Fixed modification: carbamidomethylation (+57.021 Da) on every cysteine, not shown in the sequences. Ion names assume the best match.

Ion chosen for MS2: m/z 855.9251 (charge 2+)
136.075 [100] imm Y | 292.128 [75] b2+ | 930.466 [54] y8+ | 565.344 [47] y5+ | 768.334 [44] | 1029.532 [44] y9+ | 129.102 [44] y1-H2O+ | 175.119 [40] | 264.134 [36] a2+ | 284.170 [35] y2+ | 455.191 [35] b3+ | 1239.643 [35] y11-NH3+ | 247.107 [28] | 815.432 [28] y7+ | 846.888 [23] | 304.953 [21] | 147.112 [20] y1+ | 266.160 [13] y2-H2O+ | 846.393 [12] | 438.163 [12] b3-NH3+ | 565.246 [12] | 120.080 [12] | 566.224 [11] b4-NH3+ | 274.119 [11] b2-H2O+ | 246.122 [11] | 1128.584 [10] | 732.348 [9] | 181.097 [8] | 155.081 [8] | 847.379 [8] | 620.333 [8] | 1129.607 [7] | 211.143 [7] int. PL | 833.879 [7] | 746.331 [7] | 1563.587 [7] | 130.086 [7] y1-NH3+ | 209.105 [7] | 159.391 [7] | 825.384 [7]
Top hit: QYYQVVN(deam)SYPLAHK
Estimated probability: 99%
Modifications: deamidation on N7
Mass error: -3.3 ppm
Explained intensity: 67%
Residues the ladder does not order: Q1-Y2, Q4-V5, S8-Y9, P10-A12

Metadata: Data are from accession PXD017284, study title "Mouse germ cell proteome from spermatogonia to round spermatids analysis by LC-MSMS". Origin (species): Mus musculus. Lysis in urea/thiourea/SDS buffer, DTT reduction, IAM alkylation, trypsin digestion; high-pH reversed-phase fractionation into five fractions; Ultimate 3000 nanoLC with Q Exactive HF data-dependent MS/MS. The sample: material: male germ cells; fraction: fraction 3. Digested with trypsin. Spectra from Q Exactive HF, fragmentation method HCD.